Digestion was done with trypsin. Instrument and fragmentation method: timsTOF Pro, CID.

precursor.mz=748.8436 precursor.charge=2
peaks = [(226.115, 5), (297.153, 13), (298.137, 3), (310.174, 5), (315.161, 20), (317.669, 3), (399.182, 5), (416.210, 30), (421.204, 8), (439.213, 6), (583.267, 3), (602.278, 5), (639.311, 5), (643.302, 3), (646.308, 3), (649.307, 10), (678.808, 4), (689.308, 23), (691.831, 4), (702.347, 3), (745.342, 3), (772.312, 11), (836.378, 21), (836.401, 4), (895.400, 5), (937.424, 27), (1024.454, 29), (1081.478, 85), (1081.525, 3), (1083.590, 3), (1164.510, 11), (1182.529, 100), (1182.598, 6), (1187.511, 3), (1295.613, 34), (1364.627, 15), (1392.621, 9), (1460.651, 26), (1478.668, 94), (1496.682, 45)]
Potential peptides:
1. NSLTGSTFSYEYK (confidence 99%)
Mods: none | Mass error: -7.0 ppm | Share of listed intensity explained: 73% | Bonds covered: 11 of 12 | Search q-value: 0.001
Explained peaks: y10 = 1182.529, y9 = 1081.478, precursor = 1496.682, y11 = 1295.613, b4 = 416.210, y8 = 1024.454, y7 = 937.424, y5 = 689.308, y6 = 836.378, b3 = 315.161, y12-H2O = 1364.627, b3-H2O = 297.153, y10-H2O = 1164.510, y3-H2O = 421.204, y3 = 439.213, b9 = 895.400, y2 = 310.174, y11-H2O++ = 639.311, y4 = 602.278, b4-NH3 = 399.182, y12++ = 691.831, b3-NH3 = 298.137, b11 = 1187.511, b7-H2O = 643.302